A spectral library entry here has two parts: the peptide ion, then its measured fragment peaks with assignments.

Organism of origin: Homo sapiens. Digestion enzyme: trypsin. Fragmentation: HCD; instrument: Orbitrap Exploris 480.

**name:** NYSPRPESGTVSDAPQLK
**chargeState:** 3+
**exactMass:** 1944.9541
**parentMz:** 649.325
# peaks
120.081 -- 8
129.102 -- 31 "y_1-H2O"
130.086 -- 9 "y_1-NH3"
136.076 -- 61 "imm(Y)"
146.060 -- 11
147.113 -- 20 "y_1"
173.129 -- 8
175.119 -- 10
191.082 -- 7
198.123 -- 5 "internal-PQ-CO"
200.067 -- 5
203.066 -- 6 "internal-SD"
226.119 -- 32 "internal-PQ"
228.462 -- 10
233.092 -- 17
250.118 -- 100 "a_2"
260.197 -- 15 "y_2"
261.087 -- 16 "b_2-NH3"
278.114 -- 38 "b_2"
297.155 -- 4 "internal-APQ"
331.093 -- 4
339.203 -- 13 "internal-PQL"
365.145 -- 9 "b_3"
371.232 -- 5 "y_3-NH3"
485.307 -- 53 "y_4"
556.345 -- 48 "y_5"
573.278 -- 5
618.309 -- 4
641.335 -- 6
671.373 -- 21 "y_6"
707.341 -- 5
725.364 -- 5
758.404 -- 68 "y_7"
760.400 -- 5
769.365 -- 5
782.406 -- 5 "y_15-H2O++"
782.907 -- 7 "y_15-NH3++"
791.414 -- 39 "y_15++"
794.386 -- 6
812.395 -- 8
825.922 -- 8 "y_16-H2O++"
826.426 -- 12 "y_16-H2O++ iso1"
834.930 -- 60 "y_16++"
844.398 -- 4 "b_7"
857.472 -- 12 "y_8"
883.450 -- 5
911.458 -- 6
912.447 -- 7
916.464 -- 7 "y_17++"
921.454 -- 8
988.449 -- 8 "b_9"
1026.493 -- 12
1027.479 -- 7
1045.460 -- 5
1054.463 -- 6
1061.508 -- 6
1071.485 -- 15 "b_10-H2O"
1072.501 -- 18
1089.494 -- 18 "b_10"
1097.516 -- 10
1113.518 -- 25
1184.550 -- 18
1328.658 -- 5 "y_13"
1409.669 -- 5
Posterior probability: 99%

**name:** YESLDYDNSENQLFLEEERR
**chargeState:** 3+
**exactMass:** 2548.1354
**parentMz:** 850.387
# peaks
120.081 -- 3 "imm(F)"
129.102 -- 3
136.076 -- 100 "imm(Y)"
141.103 -- 3
169.097 -- 3
173.129 -- 17 "internal-SL-CO"
175.119 -- 16 "y_1"
186.124 -- 33
201.123 -- 8 "internal-SL"
202.086 -- 7
214.119 -- 13
217.082 -- 7 "internal-ES"
251.103 -- 4
265.118 -- 58 "a_2"
293.113 -- 41 "b_2"
315.167 -- 3
316.150 -- 8 "internal-SLD"
331.220 -- 8 "y_2"
362.134 -- 14 "b_3-H2O"
380.145 -- 17 "b_3"
381.143 -- 3
460.262 -- 3 "y_3"
478.278 -- 6
589.305 -- 4 "y_4"
607.320 -- 4
667.348 -- 9 "y_10++"
678.360 -- 5
701.325 -- 4 "y_5-NH3"
731.868 -- 4 "y_11++"
775.384 -- 9 "y_12++"
814.405 -- 5 "y_6-NH3"
823.896 -- 6 "y_13-NH3++"
825.423 -- 3
826.431 -- 4
832.405 -- 46 "y_13++"
881.407 -- 6 "y_14-NH3++"
882.442 -- 11
883.449 -- 17
889.920 -- 27 "y_14++"
961.474 -- 7 "y_7-NH3"
962.940 -- 6 "y_15-NH3++"
971.451 -- 54 "y_15++"
1011.485 -- 6
1012.490 -- 12
1020.454 -- 9 "y_16-NH3++"
1021.436 -- 3
1028.967 -- 56 "y_16++"
1042.538 -- 5
1074.559 -- 3 "y_8-NH3"
1085.514 -- 17 "y_17++"
1120.026 -- 5 "y_18-H2O++"
1120.514 -- 9 "y_18-NH3++"
1129.018 -- 69 "y_18++"
1130.502 -- 8
1139.547 -- 3
1140.547 -- 9
1184.539 -- 6 "y_19-H2O++"
1193.546 -- 10 "y_19++"
1269.597 -- 6
1316.659 -- 3 "y_10-NH3"
1384.623 -- 9
1386.603 -- 3
1485.669 -- 15
1486.669 -- 18
Posterior probability: 99%

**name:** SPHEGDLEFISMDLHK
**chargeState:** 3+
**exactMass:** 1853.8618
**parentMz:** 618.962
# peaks
120.081 -- 100 "imm(F)"
129.102 -- 34 "y_1-H2O"
130.086 -- 8 "y_1-NH3"
136.076 -- 20
147.113 -- 15 "y_1"
157.097 -- 8 "a_2"
159.091 -- 8
175.119 -- 7
185.164 -- 7
201.124 -- 9 "internal-IS"
216.099 -- 5
221.128 -- 9
228.481 -- 9
233.165 -- 9
249.124 -- 9
251.150 -- 5 "internal-LH"
266.161 -- 10 "y_2-H2O"
283.145 -- 5
284.172 -- 24 "y_2"
304.141 -- 5 "b_3-H2O"
311.139 -- 5
354.668 -- 6
362.204 -- 24
397.255 -- 11 "y_3"
412.182 -- 6
426.695 -- 7
435.208 -- 18
439.157 -- 11 "internal-HEGD"
442.239 -- 9
461.273 -- 11
469.235 -- 7
492.296 -- 6
493.279 -- 6
512.281 -- 8 "y_4"
552.240 -- 8
556.249 -- 8
584.245 -- 8
602.263 -- 5
623.225 -- 7
624.339 -- 20
640.344 -- 6
643.321 -- 10 "y_5"
681.283 -- 20
712.348 -- 6 "y_6-H2O"
730.354 -- 59 "y_6"
736.325 -- 15 "b_7"
754.385 -- 8
756.315 -- 7
771.401 -- 19
786.413 -- 5
821.923 -- 9
828.349 -- 11
837.365 -- 5
843.438 -- 18 "y_7"
852.386 -- 5
865.368 -- 32 "b_8"
869.409 -- 44
872.449 -- 20
875.420 -- 6 "y_15-H2O++"
988.501 -- 5
990.510 -- 11 "y_8"
991.499 -- 6
1012.434 -- 18 "b_9"
1080.572 -- 7
Posterior probability: 99%